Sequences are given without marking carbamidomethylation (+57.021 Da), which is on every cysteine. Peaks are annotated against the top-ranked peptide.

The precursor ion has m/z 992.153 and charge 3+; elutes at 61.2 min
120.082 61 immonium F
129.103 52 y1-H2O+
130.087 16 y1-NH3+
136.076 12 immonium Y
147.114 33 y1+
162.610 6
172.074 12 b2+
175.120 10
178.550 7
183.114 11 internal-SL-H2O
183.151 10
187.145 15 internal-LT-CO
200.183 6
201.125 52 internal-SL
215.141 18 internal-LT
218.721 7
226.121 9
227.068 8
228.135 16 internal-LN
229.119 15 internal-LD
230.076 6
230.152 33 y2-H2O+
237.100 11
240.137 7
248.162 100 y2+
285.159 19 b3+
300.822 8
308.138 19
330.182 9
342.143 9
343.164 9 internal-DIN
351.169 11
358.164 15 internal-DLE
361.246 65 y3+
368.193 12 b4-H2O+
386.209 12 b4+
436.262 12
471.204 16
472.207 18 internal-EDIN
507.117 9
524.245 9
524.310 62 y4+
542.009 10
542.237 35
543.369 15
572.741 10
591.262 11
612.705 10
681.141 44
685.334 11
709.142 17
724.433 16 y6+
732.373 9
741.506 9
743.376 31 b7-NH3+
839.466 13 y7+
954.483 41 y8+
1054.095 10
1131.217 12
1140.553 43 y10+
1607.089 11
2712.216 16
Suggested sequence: NGLTLNFLDLEDINDFGEDDSLYITK (0.90)
Modifications: none
Chemical formula: C132H200N30O48
Explained intensity: 66%
Bond coverage: 11 of 25
Residues the ladder does not order: N1-G2, L5-F16, G17-E18, S21-L22

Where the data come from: The sample originates from Homo sapiens. Peptides were generated by digestion with trypsin. The method of fragmentation was HCD.